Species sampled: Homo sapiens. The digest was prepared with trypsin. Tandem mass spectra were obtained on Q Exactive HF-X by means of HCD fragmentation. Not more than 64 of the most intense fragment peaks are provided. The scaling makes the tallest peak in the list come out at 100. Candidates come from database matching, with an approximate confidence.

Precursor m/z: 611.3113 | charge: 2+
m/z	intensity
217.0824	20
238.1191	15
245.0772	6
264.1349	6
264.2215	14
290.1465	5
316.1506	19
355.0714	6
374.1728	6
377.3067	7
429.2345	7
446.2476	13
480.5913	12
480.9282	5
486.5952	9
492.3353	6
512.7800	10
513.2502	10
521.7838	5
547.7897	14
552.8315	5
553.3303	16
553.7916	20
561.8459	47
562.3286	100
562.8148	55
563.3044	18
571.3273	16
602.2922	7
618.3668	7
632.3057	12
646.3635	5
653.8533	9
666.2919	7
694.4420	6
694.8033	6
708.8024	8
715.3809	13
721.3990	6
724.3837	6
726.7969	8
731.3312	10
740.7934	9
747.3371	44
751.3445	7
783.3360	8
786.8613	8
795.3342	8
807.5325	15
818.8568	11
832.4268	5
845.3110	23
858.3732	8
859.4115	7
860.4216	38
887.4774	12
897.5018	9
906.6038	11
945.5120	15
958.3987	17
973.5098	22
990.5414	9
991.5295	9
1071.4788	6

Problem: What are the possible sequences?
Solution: R[+6.0201]EAT[+79.9663]ADDLIK[+4.0251] (confidence 0.99)

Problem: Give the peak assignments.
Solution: 264.22 is y2, 374.17 is b7-H3PO4++, 377.31 is y3, 446.25 is b4-H3PO4, 492.34 is y4, 562.33 is prec-H3PO4++, 632.31 is b6-H3PO4, 747.34 is b7-H3PO4, 845.31 is b7, 859.41 is y7, 860.42 is b8-H3PO4, 958.40 is b8, 973.51 is b9-H3PO4, 1071.48 is b9

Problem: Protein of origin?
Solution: DNA damage-binding protein 1 (DDB1, Q16531), residues 1122 to 1131.

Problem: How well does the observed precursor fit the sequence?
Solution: The m/z calculates to 611.3096, so the error is +2.7 ppm.

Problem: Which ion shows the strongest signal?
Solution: m/z 562.3286 is due to prec-H3PO4++, that is, the whole peptide after loss of phosphoric acid.